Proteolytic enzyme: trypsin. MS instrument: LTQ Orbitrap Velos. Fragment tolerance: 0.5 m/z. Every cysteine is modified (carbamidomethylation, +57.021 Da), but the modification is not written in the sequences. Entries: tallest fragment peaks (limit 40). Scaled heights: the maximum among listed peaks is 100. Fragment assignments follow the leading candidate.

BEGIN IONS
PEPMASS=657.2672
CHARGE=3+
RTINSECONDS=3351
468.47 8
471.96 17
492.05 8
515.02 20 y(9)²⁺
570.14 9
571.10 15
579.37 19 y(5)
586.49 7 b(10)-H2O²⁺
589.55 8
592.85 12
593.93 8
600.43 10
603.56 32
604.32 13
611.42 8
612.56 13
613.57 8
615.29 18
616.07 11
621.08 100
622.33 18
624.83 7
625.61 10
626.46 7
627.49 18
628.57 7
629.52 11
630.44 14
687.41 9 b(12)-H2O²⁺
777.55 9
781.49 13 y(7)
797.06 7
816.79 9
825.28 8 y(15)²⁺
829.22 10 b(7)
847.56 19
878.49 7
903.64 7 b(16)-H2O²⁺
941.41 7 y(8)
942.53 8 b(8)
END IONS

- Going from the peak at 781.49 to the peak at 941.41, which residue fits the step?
  Observed difference: 159.92. Matching residue: cysteine (C) with carbamidomethylation. Residue mass: 160.03.

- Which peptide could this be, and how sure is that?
    CCFSGCGLSCTTPYTAK	near certain, 99%

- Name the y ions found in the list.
  y5, y7, y8, y9 and y15.

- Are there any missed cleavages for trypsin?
  Zero missed sites.

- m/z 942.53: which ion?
  m/z 942.53 is identified as b(8), representing the first 8 residues (CCFSGCGL), charge 1+.